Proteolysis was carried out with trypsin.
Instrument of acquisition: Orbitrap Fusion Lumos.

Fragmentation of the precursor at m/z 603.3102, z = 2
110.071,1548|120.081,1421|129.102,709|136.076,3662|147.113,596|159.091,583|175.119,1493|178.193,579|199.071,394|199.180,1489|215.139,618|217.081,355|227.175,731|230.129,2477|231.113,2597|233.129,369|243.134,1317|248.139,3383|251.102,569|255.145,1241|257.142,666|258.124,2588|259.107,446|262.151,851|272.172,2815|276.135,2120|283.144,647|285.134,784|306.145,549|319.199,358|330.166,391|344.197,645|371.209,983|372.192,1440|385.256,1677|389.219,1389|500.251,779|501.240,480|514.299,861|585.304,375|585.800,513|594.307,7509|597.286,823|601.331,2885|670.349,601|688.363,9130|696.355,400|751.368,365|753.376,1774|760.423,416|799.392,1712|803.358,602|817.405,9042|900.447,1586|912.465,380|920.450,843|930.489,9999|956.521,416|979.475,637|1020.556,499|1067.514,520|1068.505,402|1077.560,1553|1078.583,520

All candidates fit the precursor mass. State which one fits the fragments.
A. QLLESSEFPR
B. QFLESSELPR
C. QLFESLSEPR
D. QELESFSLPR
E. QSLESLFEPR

B

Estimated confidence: 99%
Ions assigned: 175.119 = y_1 | 272.172 = y_2 | 385.256 = y_3 | 514.299 = y_4 | 601.331 = y_5 | 688.363 = y_6 | 817.405 = y_7 | 930.489 = y_8 | 1077.560 = y_9 | 276.135 = b_2 | 389.219 = b_3 | 255.145 = y_2-NH3 | 670.349 = y_6-H2O | 799.392 = y_7-H2O | 258.124 = b_2-H2O | 259.107 = b_2-NH3 | 371.209 = b_3-H2O | 372.192 = b_3-NH3 | 500.251 = b_4-H2O | 803.358 = b_7-H2O | 248.139 = a_2 | 594.307 = prec-H2O++ | 199.071 = int ES-H2O | 215.139 = int LE-CO | 217.081 = int ES | 243.134 = int LE | 330.166 = int LES | 120.081 = Imm-F